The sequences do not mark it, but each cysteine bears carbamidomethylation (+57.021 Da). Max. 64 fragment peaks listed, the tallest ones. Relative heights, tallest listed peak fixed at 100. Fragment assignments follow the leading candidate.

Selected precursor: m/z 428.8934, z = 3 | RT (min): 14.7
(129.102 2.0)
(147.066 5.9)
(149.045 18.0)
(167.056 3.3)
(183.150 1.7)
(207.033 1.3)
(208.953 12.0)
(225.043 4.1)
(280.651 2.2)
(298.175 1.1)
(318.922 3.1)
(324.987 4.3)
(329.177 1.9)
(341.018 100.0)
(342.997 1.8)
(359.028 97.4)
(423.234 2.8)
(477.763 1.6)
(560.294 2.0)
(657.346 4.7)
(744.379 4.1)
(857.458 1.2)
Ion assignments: y(4)++ 280.651 | y(5)++ 329.177 | y(3) 423.234 | y(8)++ 477.763 | y(4) 560.294 | y(5) 657.346 | y(6) 744.379 | y(7) 857.458
Sequence: KDSPISPHFTR, probability 90%
Modified residues: none
Chemical formula: C57H89N17O17
Calculated mass: 1283.6622 Da
Precursor mass error: -3.0 ppm
Source protein: Lipopolysaccharide-responsive and beige-like anchor protein (Lrba, Q9ESE1)
Position in protein: 977-987
Organism: Mus musculus

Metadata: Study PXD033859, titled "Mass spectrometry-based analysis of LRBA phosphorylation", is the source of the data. The sample under study is from Mus musculus. Sample conditions: strain: HEK293T; extract: trypsin digest. Proteins were digested with trypsin. Source instrument: Orbitrap Fusion Lumos.